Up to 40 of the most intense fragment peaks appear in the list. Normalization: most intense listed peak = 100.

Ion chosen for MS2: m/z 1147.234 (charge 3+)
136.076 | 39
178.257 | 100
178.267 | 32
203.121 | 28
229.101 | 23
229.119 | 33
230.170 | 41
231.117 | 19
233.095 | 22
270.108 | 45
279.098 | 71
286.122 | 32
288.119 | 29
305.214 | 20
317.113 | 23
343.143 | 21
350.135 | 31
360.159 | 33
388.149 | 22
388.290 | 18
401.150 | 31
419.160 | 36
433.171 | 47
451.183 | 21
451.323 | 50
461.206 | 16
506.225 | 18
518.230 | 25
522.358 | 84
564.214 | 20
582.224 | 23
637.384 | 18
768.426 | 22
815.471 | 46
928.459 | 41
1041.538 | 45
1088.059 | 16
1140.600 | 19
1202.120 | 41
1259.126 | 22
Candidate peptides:
#1 YDATMVEINPMVEDSDGK(tmtpro)VLC(cam)MDAK(tmtpro) 0.99
Calculated monoisotopic mass: 3438.6676 Da; Matched intensity: 74%; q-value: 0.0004; Organism: Mus musculus; Precursor neutral mass: 3438.680 Da; Order taken from the database: Y1-D2, V6-I8, P10-M11, V12-D16, G17-K18
Peak labels:
| m/z | ion |
|---|---|
| 136.08 | imm(Y) |
| 203.12 | int MV-CO |
| 229.10 | int PM |
| 229.12 | int VE |
| 231.12 | int MV |
| 233.10 | int TM |
| 270.11 | int DAT-H2O |
| 279.10 | b(2) |
| 288.12 | int DAT |
| 305.21 | cleaved tag |
| 343.14 | int NPM |
| 350.14 | b(3) |
| 360.16 | int MVE |
| 419.16 | int DATM |
| 433.17 | b(4)-H2O |
| 451.18 | b(4) |
| 451.32 | y(1) |
| 461.21 | int TMVE |
| 522.36 | y(2) |
| 564.21 | b(5)-H2O |
| 582.22 | b(5) |
| 637.38 | y(3) |
| 768.43 | y(4) |
| 815.47 | y(9) 2+ |
| 928.46 | y(5) |
| 1041.54 | y(6) |
| 1088.06 | y(14) 2+ |
| 1140.60 | y(7) |
| 1202.12 | y(16) 2+ |
| 1259.13 | y(17) 2+ |

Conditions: The biological material was derived from Mus musculus. Conditions of this sample: material: heart. The digesting enzyme was trypsin. Acquisition: HCD on Orbitrap Fusion Lumos.